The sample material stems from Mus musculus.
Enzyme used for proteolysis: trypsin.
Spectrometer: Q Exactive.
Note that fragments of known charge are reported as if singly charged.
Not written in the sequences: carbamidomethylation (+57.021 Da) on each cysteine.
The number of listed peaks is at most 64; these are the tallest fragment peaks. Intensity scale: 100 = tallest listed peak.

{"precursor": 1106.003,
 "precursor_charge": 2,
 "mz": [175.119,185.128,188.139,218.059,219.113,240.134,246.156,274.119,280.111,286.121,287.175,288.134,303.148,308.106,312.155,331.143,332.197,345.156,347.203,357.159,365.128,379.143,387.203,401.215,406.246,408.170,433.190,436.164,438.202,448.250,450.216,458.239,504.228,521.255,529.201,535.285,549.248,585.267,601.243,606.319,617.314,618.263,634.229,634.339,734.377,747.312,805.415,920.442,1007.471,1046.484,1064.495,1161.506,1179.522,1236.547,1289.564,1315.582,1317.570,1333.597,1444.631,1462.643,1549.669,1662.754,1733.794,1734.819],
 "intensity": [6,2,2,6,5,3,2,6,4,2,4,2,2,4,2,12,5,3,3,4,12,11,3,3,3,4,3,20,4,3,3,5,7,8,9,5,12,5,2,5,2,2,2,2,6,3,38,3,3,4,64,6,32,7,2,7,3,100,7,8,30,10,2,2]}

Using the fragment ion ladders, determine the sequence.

Precursor m/z 1106.003 at 2+ works out to 2209.991 Da neutral mass.

y-ion series, C-terminus onward, starting at 19.018 (water plus a proton):
y1 175.119: +156.101 = R
y2 246.156: +71.037 = A
y3 347.203: +101.047 = T
y4 448.250: +101.047 = T
y5 535.285: +87.035 = S
y6 606.319: +71.034 = A
y? 734.377: +128.058 = a gap consistent with Q, or A + G
y? 805.415: +71.038 = A
y? 920.442: +115.027 = D
y? 1007.471: +87.029 = S
y? 1064.495: +57.024 = G
y? 1179.522: +115.027 = a mass that would fit D
y? 1236.547: +57.025 = G
y? 1333.597: +97.050 = P
y? 1462.643: +129.046 = E
y? 1549.669: +87.026 = S
y? 1662.754: +113.085 = L/I
y? 1733.794: +71.040 = A
Step from the final y ion to the whole peptide (MH+): 477.20 = a stretch of undetermined residues

b series from the N-terminal end, starting value H+ (1.007):
b? 331.143: +330.136 = a stretch of undetermined residues
b? 549.248: +218.105 = a gap consistent with A + F

From b 331.143, y 1733.794 and the neutral mass: 147.07 = F

So far the sequence reads [330.136 Da]FALSEPG[115.027 Da]GSDA[128.058 Da]ASTTAR, with masses in place of the unread parts. Leu and Ile weigh the same, so both are written L.

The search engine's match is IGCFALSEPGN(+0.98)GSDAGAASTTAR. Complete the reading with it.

330.136 Da is IGC(+57.02), whose residues add up to 330.136.
115.027 Da is N(+0.98), whose residues add up to 115.027.
128.058 Da is GA, whose residues add up to 128.059.
The peptide's calculated mass is 2209.991 Da.

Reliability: 0.99
Assigned peaks: 175.119 = y1, 185.128 = internal-AL, 218.059 = internal-GC, 219.113 = internal-FA, 246.156 = y2, 280.111 = internal-CF-28, 303.148 = a3, 308.106 = internal-CF, 331.143 = b3, 332.197 = internal-FAL, 347.203 = y3, 365.128 = internal-GCF, 379.143 = internal-CFA, 436.164 = internal-GCFA, 448.250 = y4, 521.255 = a5, 535.285 = y5, 549.248 = b5, 606.319 = y6, 734.377 = y8, 805.415 = y9, 920.442 = y10, 1007.471 = y11, 1046.484 = y12-18, 1064.495 = y12, 1161.506 = y13-18, 1179.522 = y13, 1236.547 = y14, 1315.582 = y15-18, 1333.597 = y15, 1444.631 = y16-18, 1462.643 = y16, 1549.669 = y17, 1662.754 = y18, 1733.794 = y19